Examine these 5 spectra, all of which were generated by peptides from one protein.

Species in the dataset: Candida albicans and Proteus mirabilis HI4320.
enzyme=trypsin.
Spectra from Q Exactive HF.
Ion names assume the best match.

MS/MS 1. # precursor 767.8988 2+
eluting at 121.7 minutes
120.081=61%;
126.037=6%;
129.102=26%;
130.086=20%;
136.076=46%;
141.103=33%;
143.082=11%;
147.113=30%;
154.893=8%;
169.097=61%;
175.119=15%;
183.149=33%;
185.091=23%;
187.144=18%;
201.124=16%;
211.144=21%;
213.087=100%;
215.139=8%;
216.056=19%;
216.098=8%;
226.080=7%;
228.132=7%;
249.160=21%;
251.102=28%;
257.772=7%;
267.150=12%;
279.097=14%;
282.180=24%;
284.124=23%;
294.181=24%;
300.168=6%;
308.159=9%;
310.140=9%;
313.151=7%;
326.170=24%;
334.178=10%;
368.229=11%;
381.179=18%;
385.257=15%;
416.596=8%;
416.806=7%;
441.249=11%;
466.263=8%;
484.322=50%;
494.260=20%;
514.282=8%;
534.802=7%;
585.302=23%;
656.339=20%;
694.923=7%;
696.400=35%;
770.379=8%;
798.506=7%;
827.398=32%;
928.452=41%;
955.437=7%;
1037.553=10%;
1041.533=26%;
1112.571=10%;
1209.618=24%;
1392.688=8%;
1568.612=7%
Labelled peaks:
y1+ +K 147.113
y2+ +F 294.181
y3+ +F 441.249
y5+ +GS 585.302
y6+ +A 656.339
y7+ +N 770.379
y8+ +G 827.398
y9+ +T 928.452
y10+ +L 1041.533
y11+ +A 1112.571
y12+ +P 1209.618
b2+ +LP 211.144
b3+ +D 326.170
b5+ +PA 494.260
y1-H2O+ 129.102
y1-NH3+ 130.086
b3-H2O+ 308.159
a2+ 183.149
a5+ 466.263
internal-AGS 216.098
internal-PAL 282.180
internal-DPA 284.124
internal-PDP 310.140
internal-PDPA 381.179
immonium F 120.081
Match: LPDPALTGNAGSFFK
Assignment confidence: firm

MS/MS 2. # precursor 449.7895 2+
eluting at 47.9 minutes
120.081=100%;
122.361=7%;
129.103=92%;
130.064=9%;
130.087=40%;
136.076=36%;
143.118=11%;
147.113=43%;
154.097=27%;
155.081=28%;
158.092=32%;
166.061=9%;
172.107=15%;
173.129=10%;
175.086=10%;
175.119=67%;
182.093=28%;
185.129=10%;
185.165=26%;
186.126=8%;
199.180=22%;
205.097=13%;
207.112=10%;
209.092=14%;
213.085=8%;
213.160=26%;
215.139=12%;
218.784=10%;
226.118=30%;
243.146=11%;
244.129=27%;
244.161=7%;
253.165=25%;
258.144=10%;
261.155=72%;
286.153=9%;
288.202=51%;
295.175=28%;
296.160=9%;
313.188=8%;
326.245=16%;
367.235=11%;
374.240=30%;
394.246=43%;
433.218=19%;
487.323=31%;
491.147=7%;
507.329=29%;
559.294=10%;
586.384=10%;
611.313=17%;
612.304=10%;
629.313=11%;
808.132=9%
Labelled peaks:
y1+ +K 147.113
y2+ +N 261.155
y3+ +I 374.240
y4+ +L 487.323
y4++ 244.161
y5+ +V 586.384
b3+ +QAL 313.188
y1-H2O+ 129.103
y1-NH3+ 130.087
y2-H2O+ 243.146
y2-NH3+ 244.129
b2-H2O+ 182.093
b3-H2O+ 295.175
b3-NH3+ 296.160
b4-H2O+ 394.246
b5-H2O+ 507.329
a2+ 172.107
internal-LVL 326.245
Match: QALVLINK
Assignment confidence: firm

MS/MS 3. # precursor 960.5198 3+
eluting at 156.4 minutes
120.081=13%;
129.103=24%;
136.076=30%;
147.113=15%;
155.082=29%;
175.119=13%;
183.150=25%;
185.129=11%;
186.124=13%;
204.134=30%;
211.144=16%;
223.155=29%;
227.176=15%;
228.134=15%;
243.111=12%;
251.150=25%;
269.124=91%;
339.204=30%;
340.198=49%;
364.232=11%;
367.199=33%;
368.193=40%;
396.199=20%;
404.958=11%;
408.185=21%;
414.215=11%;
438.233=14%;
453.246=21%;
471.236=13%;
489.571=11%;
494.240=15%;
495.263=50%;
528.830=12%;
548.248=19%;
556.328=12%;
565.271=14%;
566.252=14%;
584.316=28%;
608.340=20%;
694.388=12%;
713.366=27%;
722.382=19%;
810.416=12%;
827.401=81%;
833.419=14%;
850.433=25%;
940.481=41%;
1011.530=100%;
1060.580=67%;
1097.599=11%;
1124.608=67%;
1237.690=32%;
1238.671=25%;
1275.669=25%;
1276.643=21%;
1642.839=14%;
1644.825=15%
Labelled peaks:
y1+ +K 147.113
y2+ +G 204.134
y3+ +Y 367.199
y4+ +A 438.233
y5+ +G 495.263
y6+ +I 608.340
y7+ +N 722.382
y8+ +Q 850.433
y10+ +PI 1060.580
y13+ +GSA 1275.669
y17+ 1642.839
b2+ +HI 251.150
b3+ +Y 414.215
b4+ +G 471.236
b5+ +L 584.316
b6+ +E 713.366
b7+ +N 827.401
b8+ +L 940.481
b9+ +A 1011.530
b10+ +L 1124.608
b11+ +I 1237.690
y1-H2O+ 129.103
y2-H2O+ 186.124
y8-NH3+ 833.419
b3-H2O+ 396.199
a2+ 223.155
a5+ 556.328
internal-PG 155.082
internal-IP-CO 183.150
internal-LA 185.129
internal-IP 211.144
internal-LI 227.176
internal-NL 228.134
internal-QN 243.111
internal-PGN 269.124
internal-PIQ 339.204
internal-PGNV 368.193
internal-PIQN 453.246
immonium Y 136.076
Match: HIYGLENLALIPGNVGSAPIQNIGAYGK
Assignment confidence: firm

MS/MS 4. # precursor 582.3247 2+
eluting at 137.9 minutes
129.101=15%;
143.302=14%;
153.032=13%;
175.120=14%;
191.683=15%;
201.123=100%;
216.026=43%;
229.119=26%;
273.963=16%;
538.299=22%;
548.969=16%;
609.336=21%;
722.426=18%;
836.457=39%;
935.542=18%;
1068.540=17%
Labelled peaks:
y1+ +R 175.120
y4+ +SYI 538.299
y5+ +A 609.336
y6+ +L 722.426
y7+ +N 836.457
y8+ +V 935.542
b2+ +DI 229.119
a2+ 201.123
Match: DIVNLASYIR
Assignment confidence: firm

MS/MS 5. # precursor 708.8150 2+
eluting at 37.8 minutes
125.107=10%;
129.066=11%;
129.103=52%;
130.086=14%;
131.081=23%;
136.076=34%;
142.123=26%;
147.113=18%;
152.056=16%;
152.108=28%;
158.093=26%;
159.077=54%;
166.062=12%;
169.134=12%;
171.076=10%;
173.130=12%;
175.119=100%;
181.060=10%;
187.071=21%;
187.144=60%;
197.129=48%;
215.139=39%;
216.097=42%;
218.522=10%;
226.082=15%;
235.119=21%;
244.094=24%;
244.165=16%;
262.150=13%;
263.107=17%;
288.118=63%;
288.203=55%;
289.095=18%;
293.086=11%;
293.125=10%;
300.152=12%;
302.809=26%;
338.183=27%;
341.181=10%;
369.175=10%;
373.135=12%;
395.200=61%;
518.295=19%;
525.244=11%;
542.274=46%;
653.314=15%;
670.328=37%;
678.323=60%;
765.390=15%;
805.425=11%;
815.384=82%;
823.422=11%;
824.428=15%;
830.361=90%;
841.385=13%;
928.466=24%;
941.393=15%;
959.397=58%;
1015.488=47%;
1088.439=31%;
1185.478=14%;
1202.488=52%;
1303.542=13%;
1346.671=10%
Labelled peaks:
y1+ +R 175.119
y2+ +Y 338.183
y3+ +G 395.200
y4+ +F 542.274
y5+ +Q 670.328
y6+ +C(cam) 830.361
y7+ +E 959.397
y8+ +E 1088.439
y9+ +N 1202.488
y10+ +T 1303.542
b2+ +LT 215.139
y1-NH3+ 158.093
y4-NH3+ 525.244
y5-NH3+ 653.314
y7-H2O+ 941.393
y9-NH3+ 1185.478
b2-H2O+ 197.129
a2+ 187.144
internal-TN 216.097
internal-NE-H2O 226.082
internal-NE 244.094
internal-C(cam)Q 289.095
internal-NEE 373.135
immonium Y 136.076
Match: LTNEEC(cam)QFGYR
Assignment confidence: firm
Likely interfering peptide: TGELSIHC(cam)TELR [z=2] - b2+ 159.077, b3+ 288.118, y2+ 288.203, y4+ 518.295, y5+ 678.323, y6+ 815.384, y7+ 928.466

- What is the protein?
  UDP-N-acetylenolpyruvoylglucosamine reductase (murB, B4F1H7, Proteus mirabilis).

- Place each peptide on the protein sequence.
  HIYGLENLALIPGNVGSAPIQNIGAYGK (102-129), LTNEECQFGYR (151-161), LPDPALTGNAGSFFK (220-234), QALVLINK (289-296), DIVNLASYIR (304-313).

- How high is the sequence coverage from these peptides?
  72 of 344 residues (21%).